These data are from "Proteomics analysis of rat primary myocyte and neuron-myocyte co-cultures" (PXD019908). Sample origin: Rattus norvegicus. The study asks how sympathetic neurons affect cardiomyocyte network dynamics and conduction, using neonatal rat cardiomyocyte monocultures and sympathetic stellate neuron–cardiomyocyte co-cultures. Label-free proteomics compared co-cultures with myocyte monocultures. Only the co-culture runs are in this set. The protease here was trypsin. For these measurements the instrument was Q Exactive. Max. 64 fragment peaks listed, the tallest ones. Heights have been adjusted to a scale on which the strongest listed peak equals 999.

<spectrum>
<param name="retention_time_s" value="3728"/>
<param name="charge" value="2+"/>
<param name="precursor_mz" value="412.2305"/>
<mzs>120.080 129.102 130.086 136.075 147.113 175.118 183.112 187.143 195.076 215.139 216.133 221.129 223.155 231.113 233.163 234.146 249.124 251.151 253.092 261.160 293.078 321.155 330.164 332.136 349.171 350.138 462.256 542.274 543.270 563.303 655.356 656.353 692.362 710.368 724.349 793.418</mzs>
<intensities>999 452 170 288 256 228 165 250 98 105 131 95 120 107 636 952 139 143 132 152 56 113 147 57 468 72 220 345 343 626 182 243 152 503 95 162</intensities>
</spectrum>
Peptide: IFDITSK
Reliability: 90%
Runners-up: nothing close
PTMs: none; Elemental formula: C38H62N8O12; Calculated mass: 822.4487 Da; Matched intensity: 59%; Bonds covered: 4 of 6; Precursor neutral mass: 822.446 Da; Order taken from the database: D3-T5
Annotation: {"120.08": "F immonium", "234.15": "y2", "233.16": "a2", "563.30": "y5", "710.37": "y6", "129.10": "y1-H2O", "147.11": "y1", "187.14": "internal IT-CO", "130.09": "y1-NH3", "261.16": "b2", "692.36": "y6-H2O", "330.16": "internal DIT", "216.13": "y2-H2O", "215.14": "internal IT"}